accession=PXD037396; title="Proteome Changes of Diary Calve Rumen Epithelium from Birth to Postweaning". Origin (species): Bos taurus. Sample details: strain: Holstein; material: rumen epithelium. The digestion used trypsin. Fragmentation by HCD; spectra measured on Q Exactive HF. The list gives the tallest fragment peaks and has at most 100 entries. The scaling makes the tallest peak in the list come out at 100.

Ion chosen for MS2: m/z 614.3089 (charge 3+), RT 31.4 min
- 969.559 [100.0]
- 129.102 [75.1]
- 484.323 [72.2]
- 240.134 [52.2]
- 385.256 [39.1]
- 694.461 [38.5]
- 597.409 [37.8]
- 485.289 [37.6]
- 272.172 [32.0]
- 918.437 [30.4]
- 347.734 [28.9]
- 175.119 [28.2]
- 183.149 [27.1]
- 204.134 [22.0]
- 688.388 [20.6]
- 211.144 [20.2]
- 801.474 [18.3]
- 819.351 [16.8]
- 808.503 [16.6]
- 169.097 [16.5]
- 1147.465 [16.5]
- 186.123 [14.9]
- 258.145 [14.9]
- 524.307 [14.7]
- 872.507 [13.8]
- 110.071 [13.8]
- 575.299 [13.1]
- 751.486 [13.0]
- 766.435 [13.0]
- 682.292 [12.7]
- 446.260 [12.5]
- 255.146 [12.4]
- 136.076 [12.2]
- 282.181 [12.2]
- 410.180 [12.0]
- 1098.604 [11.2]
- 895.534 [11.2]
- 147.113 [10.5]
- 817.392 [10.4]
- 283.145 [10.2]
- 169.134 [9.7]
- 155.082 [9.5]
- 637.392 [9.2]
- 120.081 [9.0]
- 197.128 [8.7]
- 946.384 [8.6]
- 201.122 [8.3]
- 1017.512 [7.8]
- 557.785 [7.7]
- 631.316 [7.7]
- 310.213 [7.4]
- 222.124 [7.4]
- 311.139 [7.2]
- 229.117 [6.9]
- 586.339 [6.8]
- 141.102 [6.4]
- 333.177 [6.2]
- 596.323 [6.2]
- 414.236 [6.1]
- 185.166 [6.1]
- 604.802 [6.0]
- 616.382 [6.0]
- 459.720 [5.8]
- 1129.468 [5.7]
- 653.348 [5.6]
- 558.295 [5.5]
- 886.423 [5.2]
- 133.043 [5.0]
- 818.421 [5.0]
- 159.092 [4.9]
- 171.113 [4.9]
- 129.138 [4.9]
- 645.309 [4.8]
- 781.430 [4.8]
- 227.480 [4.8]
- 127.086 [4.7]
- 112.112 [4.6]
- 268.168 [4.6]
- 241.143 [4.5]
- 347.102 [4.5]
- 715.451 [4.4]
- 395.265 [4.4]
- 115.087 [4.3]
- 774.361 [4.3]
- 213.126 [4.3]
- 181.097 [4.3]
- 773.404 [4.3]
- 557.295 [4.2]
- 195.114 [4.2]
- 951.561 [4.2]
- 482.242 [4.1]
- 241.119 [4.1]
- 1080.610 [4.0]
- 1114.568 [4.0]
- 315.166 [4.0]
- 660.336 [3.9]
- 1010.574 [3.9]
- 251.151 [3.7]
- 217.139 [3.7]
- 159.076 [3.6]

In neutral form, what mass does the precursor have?
Result 1839.905 Da; calc: (m/z − 1.00728) × 3.

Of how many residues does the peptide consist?
Residue count: 18.

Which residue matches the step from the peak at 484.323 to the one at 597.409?
Measured gap 113.086 versus residue mass 113.084: a match to leucine or isoleucine (L/I).

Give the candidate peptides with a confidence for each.
GKLDAC(+57.02)EGDSGGPLVIPR
P(correct): 0.99
Could also be: -

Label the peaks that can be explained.
175.12,y1 +R
272.17,y2 +P
385.26,y3 +I
484.32,y4 +V
597.41,y5 +L
694.46,y6 +P
347.73,y6^2
751.49,y7 +G
808.50,y8 +G
895.53,y9 +S
1010.57,y10 +D
186.12,b2 +GK
414.24,b4 +LD
645.31,b6 +AC(+57.02)
946.38,b9 +EGD
1147.47,b12 +SGG
255.15,y2-NH3
169.10,b2-NH3
282.18,b3-NH3
141.10,b3-H2O^2
1129.47,b12-H2O
268.17,int GPL
310.21,int PLV
347.10,int DAC(+57.02)
133.04,C(cam) immonium
Probable co-eluting peptide: KEPALLELEGK (2+, m/z 613.85): y1 147.11, y2 204.13, b2 258.15, y3 333.18, y4 446.26, y5 575.30, y6 688.39, y7 801.47, y8 872.51, y9 969.56, y10 1098.60